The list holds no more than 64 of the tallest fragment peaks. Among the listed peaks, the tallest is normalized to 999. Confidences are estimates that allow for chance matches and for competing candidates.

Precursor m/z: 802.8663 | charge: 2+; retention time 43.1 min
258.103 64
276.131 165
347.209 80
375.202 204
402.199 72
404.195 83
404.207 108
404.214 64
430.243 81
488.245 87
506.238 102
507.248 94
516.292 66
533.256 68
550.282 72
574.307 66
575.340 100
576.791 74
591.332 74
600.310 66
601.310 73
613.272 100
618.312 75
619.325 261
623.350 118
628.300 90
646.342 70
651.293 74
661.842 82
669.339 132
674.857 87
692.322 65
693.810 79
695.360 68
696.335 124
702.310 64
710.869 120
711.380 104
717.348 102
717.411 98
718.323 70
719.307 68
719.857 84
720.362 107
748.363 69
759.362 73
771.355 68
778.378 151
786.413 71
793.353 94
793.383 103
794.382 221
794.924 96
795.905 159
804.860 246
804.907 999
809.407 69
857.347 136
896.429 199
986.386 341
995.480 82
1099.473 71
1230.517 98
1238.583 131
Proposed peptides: {"AFGVMIEEDGM(+15.99)AYR": 0.90}
Modifications: oxidation on M11; Chemical formula: C69H105N17O23S2; Theoretical neutral mass: 1603.7011 Da; Error: +10.6 ppm; Backbone bonds with an ion: 7 of 13; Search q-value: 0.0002; Protein: Alkyl hydroperoxide reductase C (ahpC, A0A5C6KXB7); Position in protein: 108-121; Measured neutral mass: 1603.718 Da; Stretches of unproven order: A1-F2, E8-D9, G10-R14
Peak assignments:
258.103 64 unknown
276.131 165 b3
347.209 80 a4
375.202 204 b4
402.199 72 unknown
404.195 83 unknown
404.207 108 unknown
404.214 64 unknown
430.243 81 unknown
488.245 87 unknown
506.238 102 b5
507.248 94 unknown
516.292 66 unknown
533.256 68 unknown
550.282 72 unknown
574.307 66 unknown
575.340 100 unknown
576.791 74 unknown
591.332 74 a6
600.310 66 unknown
601.310 73 b6-H2O
613.272 100 y5
618.312 75 unknown
619.325 261 b6
623.350 118 unknown
628.300 90 unknown
646.342 70 unknown
651.293 74 unknown
661.842 82 unknown
669.339 132 unknown
674.857 87 unknown
692.322 65 unknown
693.810 79 y12^2+
695.360 68 unknown
696.335 124 unknown
702.310 64 unknown
710.869 120 unknown
711.380 104 unknown
717.348 102 unknown
717.411 98 unknown
718.323 70 unknown
719.307 68 unknown
719.857 84 unknown
720.362 107 unknown
748.363 69 b7
759.362 73 unknown
771.355 68 unknown
778.378 151 unknown
786.413 71 unknown
793.353 94 unknown
793.383 103 unknown
794.382 221 unknown
794.924 96 unknown
795.905 159 unknown
804.860 246 unknown
804.907 999 unknown
809.407 69 unknown
857.347 136 y7
896.429 199 unknown
986.386 341 y8
995.480 82 unknown
1099.473 71 y9
1230.517 98 y10
1238.583 131 unknown

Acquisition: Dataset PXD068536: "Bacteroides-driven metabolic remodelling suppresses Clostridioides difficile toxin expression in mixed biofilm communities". Origin (species): Phocaeicola dorei CL02T00C15. Conditions of this sample: strain: CL02T00C15; medium: SAB+ broth. Peptides were generated by digestion with trypsin. The spectra were recorded on timsTOF Pro.